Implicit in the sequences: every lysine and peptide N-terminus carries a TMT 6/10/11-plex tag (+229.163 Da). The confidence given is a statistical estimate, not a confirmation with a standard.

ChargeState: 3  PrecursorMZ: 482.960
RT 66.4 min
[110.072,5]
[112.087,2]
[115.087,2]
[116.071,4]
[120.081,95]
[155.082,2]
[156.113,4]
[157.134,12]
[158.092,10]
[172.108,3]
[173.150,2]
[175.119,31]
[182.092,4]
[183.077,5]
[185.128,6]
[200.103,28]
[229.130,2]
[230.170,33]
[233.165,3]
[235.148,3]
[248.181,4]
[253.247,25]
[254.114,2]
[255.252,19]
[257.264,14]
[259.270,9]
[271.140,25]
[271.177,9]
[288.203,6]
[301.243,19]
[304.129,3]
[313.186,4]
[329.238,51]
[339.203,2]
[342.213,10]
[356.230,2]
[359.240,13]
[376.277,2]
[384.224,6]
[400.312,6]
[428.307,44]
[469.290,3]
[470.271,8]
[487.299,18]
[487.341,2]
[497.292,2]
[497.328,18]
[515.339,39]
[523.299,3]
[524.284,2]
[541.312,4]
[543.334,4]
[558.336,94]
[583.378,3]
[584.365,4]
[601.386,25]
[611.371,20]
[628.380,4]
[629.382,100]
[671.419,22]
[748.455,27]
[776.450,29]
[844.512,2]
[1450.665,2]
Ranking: {"VVSNFIAQALR": "50%", "VVSNFIAQAIR": "50%"}
These differ only by I and L, which have the same mass.
Interpreted peaks (first sequence): {"629.382": "b4", "120.081": "imm(F)", "558.336": "y5", "329.238": "b1", "428.307": "b2", "515.339": "b3", "230.170": "tag ion", "175.119": "y1", "776.450": "b5", "200.103": "internal-AQ", "748.455": "a5", "601.386": "a4", "271.140": "internal-AQA", "671.419": "y6", "611.371": "b4-H2O", "301.243": "a1", "497.328": "b3-H2O", "487.299": "y4", "359.240": "y3", "157.134": "internal-IA-CO", "342.213": "y3-NH3", "158.092": "y1-NH3", "271.177": "y2-NH3", "470.271": "y4-NH3", "288.203": "y2", "185.128": "internal-IA", "384.224": "internal-IAQA", "400.312": "a2", "313.186": "internal-IAQ", "541.312": "y5-NH3", "172.108": "internal-AQ-CO", "469.290": "y4-H2O", "112.087": "imm(R-NH3)", "487.341": "a3"}

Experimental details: Sample source (organism): Lathyrus oleraceus subsp. oleraceus. Sample details: material: seed protein isolate. The digest was prepared with trypsin. The instrument was Q Exactive.